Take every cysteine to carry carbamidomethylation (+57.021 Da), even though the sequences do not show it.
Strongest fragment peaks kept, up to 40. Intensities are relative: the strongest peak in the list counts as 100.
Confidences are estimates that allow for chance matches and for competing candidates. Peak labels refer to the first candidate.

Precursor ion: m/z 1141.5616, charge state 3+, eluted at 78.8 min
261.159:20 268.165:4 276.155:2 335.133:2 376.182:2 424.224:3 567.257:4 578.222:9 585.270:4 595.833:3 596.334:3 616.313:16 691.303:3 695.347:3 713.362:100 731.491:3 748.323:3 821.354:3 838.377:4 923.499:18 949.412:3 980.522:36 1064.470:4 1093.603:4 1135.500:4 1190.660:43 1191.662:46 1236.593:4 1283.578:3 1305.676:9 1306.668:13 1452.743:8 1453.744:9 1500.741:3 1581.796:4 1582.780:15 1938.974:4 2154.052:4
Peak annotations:
- 261.159: b(2)
- 268.165: int. PLG
- 276.155: y(2)
- 335.133: int. YGN
- 424.224: b(3)
- 567.257: int. PPGWE
- 595.833: y(11)^2
- 596.334: y(11)^2 iso1
- 616.313: y(5)
- 695.347: y(6)-18
- 713.362: y(6)
- 821.354: b(7)-17
- 838.377: b(7)
- 923.499: y(8)
- 980.522: y(9)
- 1093.603: y(10)
- 1190.660: y(11)
- 1191.662: y(11) iso1
- 1305.676: y(12)
- 1306.668: y(12) iso1
- 1452.743: y(13)
- 1453.744: y(13) iso1
- 1581.796: y(14)
Top hit: FIYGNQDLFATSQNK(+114.04)EFDPLGPLPPGWEK
Match confidence: firm, 99%
Other candidates: none
Chemical formula: C159H228N38O47
Protein: E3 ubiquitin-protein ligase Itchy (Itch, Q8C863)
Species: Mus musculus
Observed mass: 3421.663 Da
Residues the ladder does not order: F1-I2, G4-D7, L8-K15, P22-L23, P25-W27, E28-K29

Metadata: Sample origin: Mus musculus. Sample conditions: material: macrophages; treatment: lipopolysaccharide; extract: K-ε-GG ubiquitin remnant peptide enrichment. Protease: trypsin. The instrument in this experiment was Q Exactive; ions were fragmented by HCD.